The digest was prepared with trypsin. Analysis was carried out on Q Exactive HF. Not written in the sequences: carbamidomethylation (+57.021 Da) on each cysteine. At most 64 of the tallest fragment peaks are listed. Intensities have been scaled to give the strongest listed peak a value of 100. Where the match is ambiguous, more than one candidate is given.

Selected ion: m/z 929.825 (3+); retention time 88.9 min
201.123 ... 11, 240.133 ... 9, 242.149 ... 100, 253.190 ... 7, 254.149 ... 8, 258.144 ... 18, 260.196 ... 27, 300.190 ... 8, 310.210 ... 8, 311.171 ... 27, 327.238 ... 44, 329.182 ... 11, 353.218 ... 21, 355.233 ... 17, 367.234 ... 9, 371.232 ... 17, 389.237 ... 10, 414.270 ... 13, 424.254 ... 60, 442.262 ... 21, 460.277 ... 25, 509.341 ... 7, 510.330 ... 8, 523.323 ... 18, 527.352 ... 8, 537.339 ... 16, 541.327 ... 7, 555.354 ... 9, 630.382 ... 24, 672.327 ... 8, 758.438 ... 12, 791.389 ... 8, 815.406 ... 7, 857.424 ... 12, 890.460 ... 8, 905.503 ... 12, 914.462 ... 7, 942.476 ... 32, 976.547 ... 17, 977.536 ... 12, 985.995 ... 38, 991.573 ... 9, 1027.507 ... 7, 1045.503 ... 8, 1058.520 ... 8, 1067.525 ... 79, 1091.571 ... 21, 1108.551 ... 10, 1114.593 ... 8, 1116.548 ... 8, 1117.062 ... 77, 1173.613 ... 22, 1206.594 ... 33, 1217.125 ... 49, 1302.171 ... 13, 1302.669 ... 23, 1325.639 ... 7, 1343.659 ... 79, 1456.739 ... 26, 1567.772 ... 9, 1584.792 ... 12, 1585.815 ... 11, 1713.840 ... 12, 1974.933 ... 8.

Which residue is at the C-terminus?
K = lysine.

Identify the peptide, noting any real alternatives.
ALGLSIVYSGLEQIHDDAFQGLAELK - confident

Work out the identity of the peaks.
* 201.123 = internal LS
* 240.133 = internal GLS-H2O
* 242.149 = b3
* 258.144 = internal GLS
* 260.196 = y2
* 300.190 = internal SIV
* 327.238 = a4
* 355.233 = b4
* 371.232 = y3-H2O
* 389.237 = y3
* 414.270 = a5
* 424.254 = b5-H2O
* 442.262 = b5
* 460.277 = y4
* 527.352 = a6
* 537.339 = b6-H2O
* 555.354 = b6
* 630.382 = y6
* 672.327 = y12^2+
* 758.438 = y7
* 857.424 = y15^2+
* 905.503 = y8
* 942.476 = y17^2+
* 976.547 = y9
* 985.995 = y18^2+
* 1058.520 = y19-H2O^2+
* 1067.525 = y19^2+
* 1091.571 = y10
* 1108.551 = y20-NH3^2+
* 1117.062 = y20^2+
* 1173.613 = y21^2+
* 1206.594 = y11
* 1217.125 = y22^2+
* 1302.171 = y24^2+
* 1302.669 = y24^2+ iso1
* 1325.639 = y12-H2O
* 1343.659 = y12
* 1456.739 = y13
* 1567.772 = y14-NH3
* 1584.792 = y14
* 1713.840 = y15

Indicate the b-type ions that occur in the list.
b3, b4, b5 and b6.

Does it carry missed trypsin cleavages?
Zero.